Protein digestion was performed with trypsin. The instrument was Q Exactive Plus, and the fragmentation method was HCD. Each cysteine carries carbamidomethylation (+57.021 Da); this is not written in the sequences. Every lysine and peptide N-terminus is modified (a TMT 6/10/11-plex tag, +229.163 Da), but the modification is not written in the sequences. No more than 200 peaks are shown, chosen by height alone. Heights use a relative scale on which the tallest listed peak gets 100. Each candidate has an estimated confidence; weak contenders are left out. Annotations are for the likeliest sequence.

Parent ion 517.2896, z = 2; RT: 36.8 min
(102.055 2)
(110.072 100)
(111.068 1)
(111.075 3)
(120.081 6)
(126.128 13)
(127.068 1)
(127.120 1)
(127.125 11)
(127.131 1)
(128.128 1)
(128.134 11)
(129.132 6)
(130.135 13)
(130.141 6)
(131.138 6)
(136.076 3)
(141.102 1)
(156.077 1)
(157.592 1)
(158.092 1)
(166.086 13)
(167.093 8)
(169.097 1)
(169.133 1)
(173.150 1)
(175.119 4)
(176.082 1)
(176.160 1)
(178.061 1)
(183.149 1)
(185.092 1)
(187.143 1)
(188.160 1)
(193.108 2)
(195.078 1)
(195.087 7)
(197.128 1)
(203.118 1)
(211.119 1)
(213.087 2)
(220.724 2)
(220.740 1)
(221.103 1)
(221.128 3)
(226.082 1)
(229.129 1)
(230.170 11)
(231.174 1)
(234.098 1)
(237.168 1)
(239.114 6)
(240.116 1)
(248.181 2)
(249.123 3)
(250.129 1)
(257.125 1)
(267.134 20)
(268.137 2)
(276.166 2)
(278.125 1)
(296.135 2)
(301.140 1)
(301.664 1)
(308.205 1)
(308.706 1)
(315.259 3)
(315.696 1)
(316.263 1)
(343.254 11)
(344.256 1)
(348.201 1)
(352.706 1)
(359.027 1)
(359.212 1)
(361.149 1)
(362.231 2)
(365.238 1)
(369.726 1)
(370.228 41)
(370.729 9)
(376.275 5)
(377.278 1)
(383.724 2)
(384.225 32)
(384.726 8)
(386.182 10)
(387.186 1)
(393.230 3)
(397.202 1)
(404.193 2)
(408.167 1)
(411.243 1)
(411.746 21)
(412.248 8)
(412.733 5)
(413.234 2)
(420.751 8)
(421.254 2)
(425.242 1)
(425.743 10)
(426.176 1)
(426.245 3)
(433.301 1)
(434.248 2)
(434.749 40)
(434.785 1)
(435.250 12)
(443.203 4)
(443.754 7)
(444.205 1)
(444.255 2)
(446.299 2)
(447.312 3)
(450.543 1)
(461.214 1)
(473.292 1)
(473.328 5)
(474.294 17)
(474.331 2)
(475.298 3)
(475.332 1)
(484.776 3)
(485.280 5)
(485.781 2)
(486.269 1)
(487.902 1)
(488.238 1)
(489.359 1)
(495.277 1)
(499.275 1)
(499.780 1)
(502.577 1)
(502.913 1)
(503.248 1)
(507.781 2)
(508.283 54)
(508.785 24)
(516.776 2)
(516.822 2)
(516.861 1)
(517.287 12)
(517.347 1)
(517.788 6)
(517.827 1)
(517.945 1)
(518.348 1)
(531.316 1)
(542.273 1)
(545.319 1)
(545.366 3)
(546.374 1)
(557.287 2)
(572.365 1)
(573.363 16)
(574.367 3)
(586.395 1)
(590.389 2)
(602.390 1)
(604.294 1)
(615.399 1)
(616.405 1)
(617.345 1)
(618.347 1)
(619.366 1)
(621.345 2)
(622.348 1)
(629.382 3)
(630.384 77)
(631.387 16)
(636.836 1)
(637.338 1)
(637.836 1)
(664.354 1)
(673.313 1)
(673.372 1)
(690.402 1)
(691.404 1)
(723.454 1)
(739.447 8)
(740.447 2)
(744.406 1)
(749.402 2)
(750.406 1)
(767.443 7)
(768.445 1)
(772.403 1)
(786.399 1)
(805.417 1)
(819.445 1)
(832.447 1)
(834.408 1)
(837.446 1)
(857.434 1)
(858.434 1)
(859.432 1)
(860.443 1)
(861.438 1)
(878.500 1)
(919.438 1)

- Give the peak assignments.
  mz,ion
166.086,y1 +F
267.134,y2 +T
404.193,y3 +H
461.214,y4 +G
343.254,b1 +L
474.294,b2 +M
573.363,b3 +V
630.384,b4 +G
767.443,b5 +H
384.225,b5 2+
434.749,b6 2+ +T
249.123,y2-H2O
386.182,y3-H2O
443.203,y4-H2O
542.273,y5-H2O
673.313,y6-H2O
425.743,b6-H2O 2+
315.259,a1
446.299,a2
545.366,a3
602.390,a4
739.447,a5
508.283,prec-H2O 2+
517.287,prec 2+
167.093,internal-GH-CO
195.087,internal-GH
211.119,internal-HT-CO
221.103,internal-HT-H2O
239.114,internal-HT
278.125,internal-GHT-H2O
296.135,internal-GHT
110.072,imm. H
120.081,imm. F
230.170,whole tag
126.128,reporter ion
127.120,reporter ion
127.125,reporter ion
127.131,reporter ion
128.128,reporter ion
128.134,reporter ion
129.132,reporter ion
130.135,reporter ion
130.141,reporter ion
131.138,reporter ion
111.075,imm. H 13C
231.174,whole tag 13C
240.116,internal-HT 13C
250.129,y2-H2O 13C
268.137,y2 13C
316.263,a1 13C
344.256,b1 13C
384.726,b5 2+ 13C
387.186,y3-H2O 13C
426.245,b6-H2O 2+ 13C
435.250,b6 2+ 13C
444.205,y4-H2O 13C
475.298,b2 13C
508.785,prec-H2O 2+ 13C
517.788,prec 2+ 13C
546.374,a3 13C
574.367,b3 13C
631.387,b4 13C
740.447,a5 13C
768.445,b5 13C

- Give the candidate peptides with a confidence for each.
  1) LMVGHTF | near certain, 98%